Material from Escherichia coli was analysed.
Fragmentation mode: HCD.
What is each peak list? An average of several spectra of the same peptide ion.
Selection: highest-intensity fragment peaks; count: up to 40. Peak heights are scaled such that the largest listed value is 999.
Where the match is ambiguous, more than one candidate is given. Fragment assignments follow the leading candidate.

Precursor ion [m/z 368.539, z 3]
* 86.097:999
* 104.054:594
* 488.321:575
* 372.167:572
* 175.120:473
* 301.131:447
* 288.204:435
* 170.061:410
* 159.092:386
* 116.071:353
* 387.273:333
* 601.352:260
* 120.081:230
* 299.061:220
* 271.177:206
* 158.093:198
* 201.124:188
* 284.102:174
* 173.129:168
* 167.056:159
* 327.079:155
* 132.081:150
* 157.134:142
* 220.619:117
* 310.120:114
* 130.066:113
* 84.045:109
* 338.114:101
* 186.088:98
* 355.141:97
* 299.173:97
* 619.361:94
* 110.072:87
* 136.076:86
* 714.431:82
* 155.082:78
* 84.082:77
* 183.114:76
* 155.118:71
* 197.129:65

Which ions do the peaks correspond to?
ion	m/z
Imm-L/I	86.097
Imm-M	104.054
y4	488.321
b3	372.167
y1	175.120
b2	301.131
y2	288.204
Imm-W	159.092
y3	387.273
y5-H2O	601.352
y2-NH3	271.177
y1-NH3	158.093
int. TV	201.124
b2-NH3	284.102
int. TV-CO	173.129
int. NA	186.088
b3-NH3	355.141
int. NAI	299.173
y5	619.361
y6-H2O	714.431
int. TV-H2O	183.114

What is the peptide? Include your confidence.
WNAIMTVLR
Conf.: 0.99

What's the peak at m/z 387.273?
Assignment for m/z 387.273: y3, i.e. the last 3 residues (VLR), charge 1+.

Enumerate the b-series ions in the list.
b2 and b3.